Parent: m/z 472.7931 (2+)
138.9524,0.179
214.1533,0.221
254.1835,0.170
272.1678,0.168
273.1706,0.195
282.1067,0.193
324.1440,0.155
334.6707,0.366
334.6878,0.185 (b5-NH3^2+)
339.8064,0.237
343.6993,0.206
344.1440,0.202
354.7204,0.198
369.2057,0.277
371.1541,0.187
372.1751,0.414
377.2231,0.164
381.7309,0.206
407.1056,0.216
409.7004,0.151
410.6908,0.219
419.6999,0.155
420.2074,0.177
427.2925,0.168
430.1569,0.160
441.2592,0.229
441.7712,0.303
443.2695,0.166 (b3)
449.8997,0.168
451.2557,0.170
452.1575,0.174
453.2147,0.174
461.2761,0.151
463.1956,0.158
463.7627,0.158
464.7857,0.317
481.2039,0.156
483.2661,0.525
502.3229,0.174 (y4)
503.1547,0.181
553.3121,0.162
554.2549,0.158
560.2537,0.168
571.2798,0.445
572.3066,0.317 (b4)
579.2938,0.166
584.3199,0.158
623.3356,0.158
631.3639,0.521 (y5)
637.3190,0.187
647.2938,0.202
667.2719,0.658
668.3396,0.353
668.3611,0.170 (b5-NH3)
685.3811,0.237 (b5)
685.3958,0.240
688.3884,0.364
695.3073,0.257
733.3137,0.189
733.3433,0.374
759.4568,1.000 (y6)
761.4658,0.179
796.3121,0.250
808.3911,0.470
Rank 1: (cam)-KKEEIIK
Estimated confidence: 35%
Could also be: (cam)-KKEELLK - 20%; (cam)-KKEEILK - 20%; K(cam)KEELLK - 15%

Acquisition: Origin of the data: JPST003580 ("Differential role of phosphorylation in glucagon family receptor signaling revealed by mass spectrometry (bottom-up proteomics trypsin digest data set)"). Sampled organism(s): Homo sapiens. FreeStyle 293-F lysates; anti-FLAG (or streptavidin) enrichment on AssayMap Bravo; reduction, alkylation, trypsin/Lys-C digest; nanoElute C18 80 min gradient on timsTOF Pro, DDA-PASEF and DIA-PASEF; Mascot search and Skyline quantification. The sample: strain: FreeStyle 293-F; material: cells; treatment: biotinylated GCGR agonist; dose: 1 µM; time: 10 min. Proteolysis: trypsin.